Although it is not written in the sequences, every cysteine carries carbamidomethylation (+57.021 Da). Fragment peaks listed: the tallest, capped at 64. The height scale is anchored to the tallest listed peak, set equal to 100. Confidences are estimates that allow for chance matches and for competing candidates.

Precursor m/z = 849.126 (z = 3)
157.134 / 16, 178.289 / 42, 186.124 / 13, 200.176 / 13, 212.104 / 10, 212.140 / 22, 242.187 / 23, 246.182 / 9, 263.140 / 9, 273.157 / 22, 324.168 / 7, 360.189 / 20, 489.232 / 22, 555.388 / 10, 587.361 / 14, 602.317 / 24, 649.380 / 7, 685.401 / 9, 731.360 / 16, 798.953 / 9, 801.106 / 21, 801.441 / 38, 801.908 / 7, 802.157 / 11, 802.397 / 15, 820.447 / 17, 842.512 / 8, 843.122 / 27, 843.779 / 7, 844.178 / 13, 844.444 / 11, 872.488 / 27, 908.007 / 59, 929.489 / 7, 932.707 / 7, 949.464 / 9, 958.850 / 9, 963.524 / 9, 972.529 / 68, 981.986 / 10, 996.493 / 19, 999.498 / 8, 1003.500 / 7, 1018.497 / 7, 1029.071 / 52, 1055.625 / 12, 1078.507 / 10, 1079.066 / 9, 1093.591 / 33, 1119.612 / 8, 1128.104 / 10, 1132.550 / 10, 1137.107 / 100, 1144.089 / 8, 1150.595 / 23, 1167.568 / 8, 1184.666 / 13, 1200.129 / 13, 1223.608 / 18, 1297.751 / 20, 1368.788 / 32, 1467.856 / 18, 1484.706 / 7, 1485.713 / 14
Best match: SGKSELEAFEVALENVRPTVE[Methyl]VK
P(correct): 80%
Close rivals: SGKSELEAFEVALENVR[Methyl]PTVEVK, probability 5%
Source protein: Small ribosomal subunit protein uS7 (rpsG, P66607); Species: Escherichia coli
Marked peaks for the first candidate:
m/z 246.18: y2
m/z 842.51: y7
m/z 1055.63: y9
m/z 1184.67: y10
m/z 1297.75: y11
m/z 649.38: y11 2+
m/z 1368.79: y12
m/z 1467.86: y13
m/z 798.95: y14 2+
m/z 872.49: y15 2+
m/z 908.01: y16 2+
m/z 972.53: y17 2+
m/z 1029.07: y18 2+
m/z 1093.59: y19 2+
m/z 1137.11: y20 2+
m/z 801.11: y21 3+
m/z 273.16: b3
m/z 360.19: b4
m/z 489.23: b5
m/z 602.32: b6
m/z 731.36: b7
m/z 802.40: b8
m/z 949.46: b9
m/z 1078.51: b10
m/z 1079.07: b20 2+
m/z 1150.60: b21 2+
m/z 1200.13: b22 2+
m/z 963.52: y17-H2O 2+
m/z 1128.10: y20-H2O 2+
m/z 843.12: prec-H2O 3+
m/z 186.12: internal GK
m/z 801.44: y21 3+ isotope

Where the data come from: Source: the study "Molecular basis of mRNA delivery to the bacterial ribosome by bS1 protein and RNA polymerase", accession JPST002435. Taxon: Escherichia coli. Conditions of this sample: fraction: peptide SEC fraction 6. Proteolytic enzyme: trypsin. Mass spectrometer: Orbitrap Fusion Lumos. Fragmentation method: HCD.